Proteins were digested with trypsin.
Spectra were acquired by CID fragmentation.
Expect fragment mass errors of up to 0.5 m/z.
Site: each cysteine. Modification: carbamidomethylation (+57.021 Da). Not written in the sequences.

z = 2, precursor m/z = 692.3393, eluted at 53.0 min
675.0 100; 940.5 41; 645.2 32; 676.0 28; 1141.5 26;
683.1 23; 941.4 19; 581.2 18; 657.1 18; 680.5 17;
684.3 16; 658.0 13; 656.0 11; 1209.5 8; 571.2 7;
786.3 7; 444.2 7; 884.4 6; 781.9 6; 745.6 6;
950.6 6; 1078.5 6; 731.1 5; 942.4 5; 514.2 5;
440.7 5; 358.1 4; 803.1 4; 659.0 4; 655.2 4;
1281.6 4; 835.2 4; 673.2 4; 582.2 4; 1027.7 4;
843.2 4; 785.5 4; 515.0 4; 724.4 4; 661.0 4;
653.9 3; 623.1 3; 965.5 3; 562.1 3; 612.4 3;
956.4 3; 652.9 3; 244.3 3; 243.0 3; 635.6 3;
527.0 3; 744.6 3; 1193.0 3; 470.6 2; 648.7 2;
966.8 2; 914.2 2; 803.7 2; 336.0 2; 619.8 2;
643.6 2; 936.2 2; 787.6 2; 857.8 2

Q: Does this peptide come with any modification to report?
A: No.

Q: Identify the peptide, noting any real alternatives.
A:
- IENSPYVFQMR, 0.99

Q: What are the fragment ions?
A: 940.5 y7+, 1141.5 y9+, 683.1 precursor-H2O++, 941.4 y7+ isotope, 581.2 y4+, 680.5 y5+, 1209.5 b10+, 786.3 b7-NH3+, 444.2 b4+, 950.6 b8+, 1078.5 b9+, 582.2 y4+ isotope, 785.5 b7-H2O+, 243.0 b2+

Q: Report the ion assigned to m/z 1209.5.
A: The annotation at m/z 1209.5 is b10+, which stands for the first 10 residues (IENSPYVFQM), charge 1+.

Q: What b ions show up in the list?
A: b2, b4, b8, b9 and b10.